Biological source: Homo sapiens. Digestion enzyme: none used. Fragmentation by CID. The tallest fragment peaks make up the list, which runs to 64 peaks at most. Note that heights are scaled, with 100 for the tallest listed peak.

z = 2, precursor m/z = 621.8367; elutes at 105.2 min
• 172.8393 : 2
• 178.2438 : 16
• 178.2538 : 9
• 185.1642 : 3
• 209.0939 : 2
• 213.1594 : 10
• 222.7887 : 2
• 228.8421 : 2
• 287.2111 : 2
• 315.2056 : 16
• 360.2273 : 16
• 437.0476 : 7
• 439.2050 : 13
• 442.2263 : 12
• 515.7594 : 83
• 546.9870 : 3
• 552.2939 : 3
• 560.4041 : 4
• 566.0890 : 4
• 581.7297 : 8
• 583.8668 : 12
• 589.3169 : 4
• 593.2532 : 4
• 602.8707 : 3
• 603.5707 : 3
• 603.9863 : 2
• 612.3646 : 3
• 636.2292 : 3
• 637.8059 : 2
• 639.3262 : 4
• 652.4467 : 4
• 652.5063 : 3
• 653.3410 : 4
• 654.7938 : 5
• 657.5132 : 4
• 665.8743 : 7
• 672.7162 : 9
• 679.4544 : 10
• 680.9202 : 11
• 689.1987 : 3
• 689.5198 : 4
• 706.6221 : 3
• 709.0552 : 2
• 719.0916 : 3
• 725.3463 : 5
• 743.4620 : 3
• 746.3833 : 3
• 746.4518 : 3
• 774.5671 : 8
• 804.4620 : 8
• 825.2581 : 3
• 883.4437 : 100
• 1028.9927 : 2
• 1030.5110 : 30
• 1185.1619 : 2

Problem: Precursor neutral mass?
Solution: A neutral mass of 1241.659 Da follows from (m/z − 1.00728) × 2.

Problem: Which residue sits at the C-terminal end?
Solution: Tryptophan, W.

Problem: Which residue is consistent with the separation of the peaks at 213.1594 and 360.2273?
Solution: The residue matching the gap of 147.0679 is phenylalanine (F), residue mass 147.0684.

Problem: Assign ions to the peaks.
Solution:
439.2050: y3 +PHW
552.2939: y4 +L
639.3262: y5 +S
883.4437: y7 +PF
442.2263: y7^2+
1030.5110: y8 +F
515.7594: y8^2+
213.1594: b2 +VL
360.2273: b3 +F
804.4620: b7
185.1642: a2

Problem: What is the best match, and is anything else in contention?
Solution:
1. VLFPFSLPHW: very strong